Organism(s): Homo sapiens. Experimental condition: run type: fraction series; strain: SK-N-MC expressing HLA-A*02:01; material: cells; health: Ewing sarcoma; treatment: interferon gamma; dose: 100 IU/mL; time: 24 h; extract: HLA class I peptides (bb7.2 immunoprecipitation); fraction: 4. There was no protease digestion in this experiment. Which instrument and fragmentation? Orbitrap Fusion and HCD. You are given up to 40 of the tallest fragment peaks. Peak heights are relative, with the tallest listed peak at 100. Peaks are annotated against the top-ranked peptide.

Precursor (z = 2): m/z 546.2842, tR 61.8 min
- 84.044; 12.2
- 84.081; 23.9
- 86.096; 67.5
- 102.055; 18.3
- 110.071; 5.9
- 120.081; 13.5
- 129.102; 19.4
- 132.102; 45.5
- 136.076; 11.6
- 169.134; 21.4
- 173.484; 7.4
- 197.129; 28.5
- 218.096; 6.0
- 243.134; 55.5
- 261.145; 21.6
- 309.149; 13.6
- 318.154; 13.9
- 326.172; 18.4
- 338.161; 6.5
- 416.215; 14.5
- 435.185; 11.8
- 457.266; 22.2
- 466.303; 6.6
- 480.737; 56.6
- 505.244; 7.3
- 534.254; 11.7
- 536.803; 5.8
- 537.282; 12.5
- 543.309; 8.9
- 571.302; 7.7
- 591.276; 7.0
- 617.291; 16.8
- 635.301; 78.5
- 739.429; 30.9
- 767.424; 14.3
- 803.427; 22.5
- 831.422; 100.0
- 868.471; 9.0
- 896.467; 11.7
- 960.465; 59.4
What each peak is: [(831.422, "b7"), (635.301, "b5"), (86.096, "immonium L/I"), (960.465, "b8"), (480.737, "b8++"), (243.134, "y2-H2O"), (132.102, "y1"), (197.129, "int(PV)"), (803.427, "a7"), (457.266, "y4"), (261.145, "y2"), (169.134, "int(PV-CO)"), (326.172, "int(PVE)"), (102.055, "immonium E"), (617.291, "b5-H2O"), (416.215, "b7++"), (767.424, "b7-CH4SO"), (318.154, "b5++"), (309.149, "b5-H2O++"), (537.282, "precursor-H2O++"), (84.044, "immonium E-H2O"), (435.185, "b3"), (534.254, "b4"), (896.467, "b8-CH4SO"), (571.302, "b5-CH4SO")]
Top hit: RMM[Oxidation]VTPVEL
Reliability: 0.65
Alternative assignments: RM[Oxidation]MVTPVEL (0.35)
Same sequence; the site is what is uncertain.
Protein: 1,25-dihydroxyvitamin D(3) 24-hydroxylase, mitochondrial (CYP24A1, Q07973)
Location: 251-259
Observed mass: 1090.554 Da